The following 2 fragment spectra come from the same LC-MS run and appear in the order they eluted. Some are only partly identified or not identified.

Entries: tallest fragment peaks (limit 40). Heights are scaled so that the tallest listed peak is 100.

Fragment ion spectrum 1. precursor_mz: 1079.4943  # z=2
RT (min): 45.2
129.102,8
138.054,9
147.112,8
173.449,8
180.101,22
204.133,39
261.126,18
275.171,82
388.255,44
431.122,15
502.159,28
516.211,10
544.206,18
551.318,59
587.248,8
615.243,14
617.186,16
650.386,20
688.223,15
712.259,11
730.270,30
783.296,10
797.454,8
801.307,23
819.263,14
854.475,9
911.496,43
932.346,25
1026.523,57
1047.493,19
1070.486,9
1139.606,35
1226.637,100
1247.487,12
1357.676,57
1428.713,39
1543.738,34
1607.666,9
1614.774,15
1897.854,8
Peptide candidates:
  IM[+15.9949]N[-17.0265]GEADAMSLDGGFVYIAGK | 0.70
Assignments:
ion	m/z
y1	147.112
y2	204.133
y3	275.171
y4	388.255
y5	551.318
y6	650.386
y7	797.454
y8	854.475
y9	911.496
y10	1026.523
y11	1139.606
y12	1226.637
y13	1357.676
y14	1428.713
y15	1543.738
y16	1614.774
y19	1897.854
b2	261.126
b5	544.206
b6	615.243
b7	730.270
b8	801.307
b9	932.346
b12	1247.487
b16	1607.666
y1-H2O	129.102
b7-H2O	712.259
b8-H2O	783.296
a5	516.211
a6	587.248
p-CH4SO²⁺	1047.493
p-H2O²⁺	1070.486
int(M[+15.9949]N[-17.0265]GE)	431.122

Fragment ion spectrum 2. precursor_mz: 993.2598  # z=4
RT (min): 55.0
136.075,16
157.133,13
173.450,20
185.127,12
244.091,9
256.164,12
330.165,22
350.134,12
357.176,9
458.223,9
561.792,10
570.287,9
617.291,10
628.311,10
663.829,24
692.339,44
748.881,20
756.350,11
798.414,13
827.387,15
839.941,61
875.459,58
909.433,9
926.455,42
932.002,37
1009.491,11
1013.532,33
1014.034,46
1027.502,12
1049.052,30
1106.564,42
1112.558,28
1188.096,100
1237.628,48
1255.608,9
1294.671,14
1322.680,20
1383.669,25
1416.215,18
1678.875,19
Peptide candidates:
  AIAANEADAVTLDAGLVYDAYLAPNNLKP[+15.9949]VVAEFYGSK | 0.30
Assignments:
ion	m/z
y10	1112.558
y15	1678.875
y15²⁺	839.941
y16²⁺	875.459
y17²⁺	932.002
y18²⁺	1013.532
y19²⁺	1049.052
y20²⁺	1106.564
y21²⁺	1188.096
y22²⁺	1237.628
y24²⁺	1322.680
b2	185.127
b3	256.164
b6	570.287
b8	756.350
b9	827.387
b10	926.455
b11	1027.502
b13	1255.608
b15	1383.669
b10-NH3	909.433
b11-H2O	1009.491
a2	157.133
int(NE)	244.091
int(TLD)	330.165
int(YDA)	350.134
int(ADAV)	357.176
imm(Y)	136.075
y18²⁺ 13C	1014.034

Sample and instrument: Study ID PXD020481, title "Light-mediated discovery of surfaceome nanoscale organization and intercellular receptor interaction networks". Sample conditions: organism: Homo sapiens; material: purified holo-transferrin coupled to thiorhodamine singlet oxygen generator; biocytin-hydrazide: none; method: nanoLC reversed phase C18, Orbitrap Fusion Lumos, data-dependent acquisition. enzyme=trypsin. The spectra were recorded with HCD fragmentation.